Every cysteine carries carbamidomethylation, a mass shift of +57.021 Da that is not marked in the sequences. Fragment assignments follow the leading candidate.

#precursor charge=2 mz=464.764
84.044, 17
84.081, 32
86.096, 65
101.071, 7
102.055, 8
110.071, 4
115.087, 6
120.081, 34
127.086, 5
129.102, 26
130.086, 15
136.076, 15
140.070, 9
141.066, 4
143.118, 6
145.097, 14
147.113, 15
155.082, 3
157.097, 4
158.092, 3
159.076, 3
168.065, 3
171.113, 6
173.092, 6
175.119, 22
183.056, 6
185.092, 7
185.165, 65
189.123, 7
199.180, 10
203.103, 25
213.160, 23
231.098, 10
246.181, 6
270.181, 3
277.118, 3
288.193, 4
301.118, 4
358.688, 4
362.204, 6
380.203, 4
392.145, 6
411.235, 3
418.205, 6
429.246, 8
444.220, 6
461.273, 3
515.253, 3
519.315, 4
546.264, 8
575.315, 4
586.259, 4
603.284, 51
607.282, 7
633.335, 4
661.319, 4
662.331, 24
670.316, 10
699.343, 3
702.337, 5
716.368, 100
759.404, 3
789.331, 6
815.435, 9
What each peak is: 175.119 -> y1, 418.205 -> y3, 546.264 -> y4, 603.284 -> y5, 716.368 -> y6, 358.688 -> y6²⁺, 815.435 -> y7, 213.160 -> b2, 158.092 -> y1-NH3, 586.259 -> y5-NH3, 699.343 -> y6-NH3, 185.165 -> a2, 143.118 -> LG-CO internal, 171.113 -> LG internal, 270.181 -> VLG internal, 84.044 -> imm(Q-NH3), 86.096 -> imm(L/I), 101.071 -> imm(Q)
Likeliest peptide: LVLGQQDR (secure)
Formula: C39H69N13O13
Explained intensity: 50%
Bonds covered: 6 of 7
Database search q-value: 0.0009
Measured neutral mass: 927.513 Da
Residues whose order the peaks leave open: Q6-D7
Another precursor seems to contribute: KSGVGFGPSNVNTK (3+, m/z 464.58): 147.113 -> y1, 362.204 -> y3, 429.246 -> b5, 461.273 -> y4, 575.315 -> y5, 633.335 -> b7, 759.404 -> y7

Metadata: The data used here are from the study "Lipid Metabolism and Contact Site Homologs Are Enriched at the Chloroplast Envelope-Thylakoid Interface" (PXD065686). The material is from Lathyrus oleraceus. Conditions of this sample: material: chloroplast membrane fraction; extract: sucrose gradient membrane fraction, in-gel tryptic digest. The protease used was trypsin. The peptides were measured on Orbitrap Eclipse.